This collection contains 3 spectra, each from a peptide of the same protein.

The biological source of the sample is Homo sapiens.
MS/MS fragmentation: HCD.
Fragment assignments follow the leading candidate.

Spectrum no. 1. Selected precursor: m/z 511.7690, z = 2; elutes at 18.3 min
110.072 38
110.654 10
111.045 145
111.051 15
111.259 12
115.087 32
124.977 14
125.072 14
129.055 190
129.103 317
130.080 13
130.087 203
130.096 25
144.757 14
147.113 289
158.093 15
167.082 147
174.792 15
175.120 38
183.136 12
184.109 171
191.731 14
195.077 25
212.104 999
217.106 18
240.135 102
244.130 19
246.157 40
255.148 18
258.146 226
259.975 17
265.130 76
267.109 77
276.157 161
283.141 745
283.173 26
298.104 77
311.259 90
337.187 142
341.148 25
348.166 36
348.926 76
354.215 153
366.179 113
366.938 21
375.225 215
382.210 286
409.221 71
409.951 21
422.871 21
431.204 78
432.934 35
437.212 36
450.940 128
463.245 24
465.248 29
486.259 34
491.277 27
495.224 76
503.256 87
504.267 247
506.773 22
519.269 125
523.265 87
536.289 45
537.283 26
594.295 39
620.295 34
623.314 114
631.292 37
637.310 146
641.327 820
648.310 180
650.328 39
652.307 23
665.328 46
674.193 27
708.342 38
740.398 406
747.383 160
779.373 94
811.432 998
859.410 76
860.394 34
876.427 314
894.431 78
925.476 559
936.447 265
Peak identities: [(110.072, "immonium H"), (129.103, "y1-H2O"), (130.087, "y1-NH3"), (147.113, "y1"), (184.109, "a2"), (195.077, "b2-NH3"), (212.104, "b2"), (255.148, "a3"), (258.146, "y2-H2O"), (265.130, "b3-H2O"), (267.109, "HE internal"), (276.157, "y2"), (283.141, "b3"), (348.166, "VHE-H2O internal"), (354.215, "a4"), (366.179, "VHE internal"), (375.225, "y3"), (382.210, "b4"), (463.245, "y8++"), (465.248, "VHEV internal"), (486.259, "y4-H2O"), (491.277, "a5"), (495.224, "HEVE internal"), (503.256, "parent-NH3++"), (504.267, "y4"), (519.269, "b5"), (623.314, "y5-H2O"), (631.292, "b6-NH3"), (641.327, "y5"), (648.310, "b6"), (740.398, "y6"), (747.383, "b7"), (811.432, "y7"), (876.427, "b8"), (925.476, "y8")]
Peptide: PNAVHEVEK, probability 0.99

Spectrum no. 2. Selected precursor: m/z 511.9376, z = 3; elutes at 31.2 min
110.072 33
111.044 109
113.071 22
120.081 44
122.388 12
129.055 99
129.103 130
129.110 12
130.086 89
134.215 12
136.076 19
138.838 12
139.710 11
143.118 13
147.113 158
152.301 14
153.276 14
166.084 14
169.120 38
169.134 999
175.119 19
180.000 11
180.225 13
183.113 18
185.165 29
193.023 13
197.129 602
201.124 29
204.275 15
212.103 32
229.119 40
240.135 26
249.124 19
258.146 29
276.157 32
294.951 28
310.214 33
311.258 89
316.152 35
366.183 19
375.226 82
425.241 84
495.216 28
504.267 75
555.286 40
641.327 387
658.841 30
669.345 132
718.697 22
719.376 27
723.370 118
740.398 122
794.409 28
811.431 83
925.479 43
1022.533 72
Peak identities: [(110.072, "immonium H"), (129.103, "y1-H2O"), (130.086, "y1-NH3"), (147.113, "y1"), (169.134, "a2"), (197.129, "b2"), (201.124, "LD-CO internal"), (212.103, "PN internal"), (229.119, "LD internal"), (258.146, "y2-H2O"), (276.157, "y2"), (310.214, "b3"), (316.152, "LDS internal"), (375.226, "y3"), (425.241, "b4"), (504.267, "y4"), (555.286, "y10++"), (641.327, "y5"), (669.345, "y12++"), (723.370, "b7"), (740.398, "y6"), (794.409, "b8"), (811.431, "y7"), (925.479, "y8"), (1022.533, "y9")]
Peptide: PVLDSPNAVHEVEK, probability 0.99

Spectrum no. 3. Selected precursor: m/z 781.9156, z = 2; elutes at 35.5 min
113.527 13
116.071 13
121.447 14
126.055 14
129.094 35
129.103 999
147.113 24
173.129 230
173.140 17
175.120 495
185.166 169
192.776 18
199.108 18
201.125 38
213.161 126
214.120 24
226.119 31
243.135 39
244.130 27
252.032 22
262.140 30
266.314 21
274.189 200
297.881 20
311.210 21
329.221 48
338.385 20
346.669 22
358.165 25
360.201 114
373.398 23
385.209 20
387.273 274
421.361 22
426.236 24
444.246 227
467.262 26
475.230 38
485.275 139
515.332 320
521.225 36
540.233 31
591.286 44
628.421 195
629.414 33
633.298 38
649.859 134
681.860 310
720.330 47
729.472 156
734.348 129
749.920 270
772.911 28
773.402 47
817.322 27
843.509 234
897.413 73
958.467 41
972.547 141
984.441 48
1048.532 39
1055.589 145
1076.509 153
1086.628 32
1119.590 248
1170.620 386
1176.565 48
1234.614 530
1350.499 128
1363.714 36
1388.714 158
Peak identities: [(173.129, "a2"), (175.120, "y1"), (185.166, "LV-CO internal"), (201.125, "b2"), (213.161, "LV internal"), (244.130, "KD internal"), (274.189, "y2"), (311.210, "b3-H2O"), (329.221, "b3"), (387.273, "y3"), (426.236, "b4-H2O"), (444.246, "b4"), (515.332, "y4"), (591.286, "b5"), (628.421, "y5"), (649.859, "y11-CH4SO++"), (681.860, "y11++"), (720.330, "b6"), (729.472, "y6"), (749.920, "parent-CH4SO++"), (772.911, "parent-H2O++"), (773.402, "parent-NH3++"), (843.509, "y7"), (972.547, "y8"), (1055.589, "y9-CH4SO"), (1119.590, "y9"), (1170.620, "y10-CH4SO"), (1176.565, "b10"), (1234.614, "y10"), (1388.714, "b12")]
Peptide: SIKDM[Oxidation]ENTLQLVR, probability 0.99

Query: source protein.
ATP-dependent (S)-NAD(P)H-hydrate dehydratase (NAXD, Q8IW45).

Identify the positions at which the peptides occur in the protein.
SIKDMENTLQLVR (46-58), PVLDSPNAVHEVEK (127-140), PNAVHEVEK (132-140).

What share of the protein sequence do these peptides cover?
8% of the sequence (27 out of 347 residues).